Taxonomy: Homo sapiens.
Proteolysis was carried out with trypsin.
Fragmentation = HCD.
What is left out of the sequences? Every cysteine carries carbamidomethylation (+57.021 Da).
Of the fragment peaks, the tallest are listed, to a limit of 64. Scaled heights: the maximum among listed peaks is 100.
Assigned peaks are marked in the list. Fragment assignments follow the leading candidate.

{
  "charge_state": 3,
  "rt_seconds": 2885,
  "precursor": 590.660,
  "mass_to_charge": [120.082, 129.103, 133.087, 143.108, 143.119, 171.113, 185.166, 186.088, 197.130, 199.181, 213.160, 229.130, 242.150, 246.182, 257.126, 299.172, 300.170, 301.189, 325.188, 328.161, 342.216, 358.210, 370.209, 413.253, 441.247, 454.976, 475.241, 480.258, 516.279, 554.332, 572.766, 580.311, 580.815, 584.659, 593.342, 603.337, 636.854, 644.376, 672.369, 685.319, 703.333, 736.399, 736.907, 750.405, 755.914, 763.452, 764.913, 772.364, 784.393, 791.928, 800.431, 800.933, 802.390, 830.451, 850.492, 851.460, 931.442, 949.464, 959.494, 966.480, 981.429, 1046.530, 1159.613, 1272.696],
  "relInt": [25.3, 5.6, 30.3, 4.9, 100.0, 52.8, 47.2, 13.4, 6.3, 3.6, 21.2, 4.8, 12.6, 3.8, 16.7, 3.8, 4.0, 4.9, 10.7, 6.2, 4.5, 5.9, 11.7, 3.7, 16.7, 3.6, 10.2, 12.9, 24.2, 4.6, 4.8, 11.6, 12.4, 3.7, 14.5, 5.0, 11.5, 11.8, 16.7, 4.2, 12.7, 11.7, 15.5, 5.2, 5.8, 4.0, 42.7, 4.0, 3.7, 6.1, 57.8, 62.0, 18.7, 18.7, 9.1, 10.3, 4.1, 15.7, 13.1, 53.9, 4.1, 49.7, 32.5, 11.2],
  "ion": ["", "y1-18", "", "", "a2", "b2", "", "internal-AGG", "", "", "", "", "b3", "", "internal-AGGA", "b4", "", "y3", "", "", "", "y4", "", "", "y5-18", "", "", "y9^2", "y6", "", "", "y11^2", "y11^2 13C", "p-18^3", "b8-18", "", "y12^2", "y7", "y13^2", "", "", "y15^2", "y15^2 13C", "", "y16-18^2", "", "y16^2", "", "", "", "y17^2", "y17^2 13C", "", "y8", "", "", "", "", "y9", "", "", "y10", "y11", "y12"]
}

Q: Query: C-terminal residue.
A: Lysine (K).

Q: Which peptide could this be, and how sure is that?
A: GLAGGAALLSEWKGTGPGK
Assignment confidence: 99%

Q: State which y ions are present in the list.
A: y3, y4, y6, y7, y8, y9, y10, y11, y12, y13, y15, y16 and y17.

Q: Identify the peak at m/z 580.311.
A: m/z 580.311 is assigned as y11^2, that is, the last 11 residues (LSEWKGTGPGK), charge 2+.

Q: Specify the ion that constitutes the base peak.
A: m/z 143.119 is due to a2, that is, the first 2 residues (GL), charge 1+, minus CO.